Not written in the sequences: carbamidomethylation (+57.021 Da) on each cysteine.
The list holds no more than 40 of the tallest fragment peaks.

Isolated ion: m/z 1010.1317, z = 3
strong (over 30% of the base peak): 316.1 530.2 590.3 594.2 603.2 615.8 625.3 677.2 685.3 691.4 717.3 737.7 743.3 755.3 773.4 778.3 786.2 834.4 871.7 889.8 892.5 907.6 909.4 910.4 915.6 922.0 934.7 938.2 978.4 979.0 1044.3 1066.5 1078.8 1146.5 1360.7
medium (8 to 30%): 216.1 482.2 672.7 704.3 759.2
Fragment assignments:
ion	m/z
y5	590.3
y6 +S	677.2
y7 +T	778.3
y9 +SL	978.4
y13 2+	704.3
y17 2+	934.7
b5	625.3
b8-H2O	909.4
Interpretation: FVTNYQSSFSMNTDINNSSLTSINSEK (good, 90%)
Mods: none
Chemical formula: C128H198N34O49S
Intensity explained: 24%
Bond coverage: 7 of 26
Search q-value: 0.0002
Residues the ladder does not order: F1-Y5, Q6-S10, M11-D14, I15-S18, S19-L20, I23-K27

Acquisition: Sample origin: Trichodesmium erythraeum IMS101. Experimental condition: strain: IMS101. Proteins were digested with trypsin. These spectra were measured on Orbitrap Fusion. Fragment tolerance: 0.5 m/z.